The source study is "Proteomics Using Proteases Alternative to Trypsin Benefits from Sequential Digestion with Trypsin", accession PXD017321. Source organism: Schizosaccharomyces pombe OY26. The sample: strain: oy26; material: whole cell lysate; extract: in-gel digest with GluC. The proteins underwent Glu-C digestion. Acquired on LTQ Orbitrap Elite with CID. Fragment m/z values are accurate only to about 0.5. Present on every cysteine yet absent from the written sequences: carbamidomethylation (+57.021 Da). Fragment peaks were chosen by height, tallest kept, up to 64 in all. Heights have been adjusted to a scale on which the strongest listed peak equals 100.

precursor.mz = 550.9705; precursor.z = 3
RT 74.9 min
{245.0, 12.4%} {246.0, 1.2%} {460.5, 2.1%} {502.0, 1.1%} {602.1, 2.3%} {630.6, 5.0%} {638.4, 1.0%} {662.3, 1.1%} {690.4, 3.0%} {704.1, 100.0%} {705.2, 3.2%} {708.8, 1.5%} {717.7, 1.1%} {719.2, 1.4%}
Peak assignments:
y2 245.0
b10^2 602.1
b11^2 630.6
b12^2 704.1
Peptide: TIIRGTLRYQGFPE
Certainty: fairly high
Formula: C75H119N21O21; Calculated monoisotopic mass: 1649.8889 Da; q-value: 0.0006; Protein: Saccharopine dehydrogenase [NADP(+), L-glutamate-forming] (lys9, O59711); Protein positions: 239-252; Measured neutral mass: 1649.890 Da; Residues whose order the peaks leave open: T1-Q10, P13-E14